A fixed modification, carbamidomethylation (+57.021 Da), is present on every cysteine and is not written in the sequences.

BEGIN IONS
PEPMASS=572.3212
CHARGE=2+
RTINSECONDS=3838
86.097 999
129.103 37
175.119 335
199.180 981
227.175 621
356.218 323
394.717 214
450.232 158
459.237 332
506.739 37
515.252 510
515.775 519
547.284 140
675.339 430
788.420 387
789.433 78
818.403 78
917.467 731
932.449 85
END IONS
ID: LLEIQEKDR
Conf.: very strong, 99%
Alternatives: none in contention
Molecular formula: C49H86N14O17
Bond coverage: 6 of 8
Source protein: Ribosomal RNA large subunit methyltransferase E (rlmE, Q88DV0)
Protein positions: 37-45
Species: Pseudomonas putida
Precursor neutral mass: 1142.628 Da
Marked peaks:
| m/z | ion |
|---|---|
| 86.10 | Imm-L/I |
| 175.12 | y(1) |
| 199.18 | a(2) |
| 227.18 | b(2) |
| 356.22 | b(3) |
| 394.72 | y(6)^2 |
| 450.23 | y(7)-H2O^2 |
| 459.24 | y(7)^2 |
| 515.78 | y(8)^2 |
| 547.28 | y(4) |
| 675.34 | y(5) |
| 788.42 | y(6) |
| 917.47 | y(7) |

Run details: Taxonomy: Pseudomonas putida KT2440. Recorded for this sample: strain: PaW85 (KT2440 isogenic); material: whole cells; genotype: wild type; medium: M9 glucose + casamino acids; time: mid-log phase. The proteins had been digested by trypsin. Spectra from LTQ Orbitrap XL.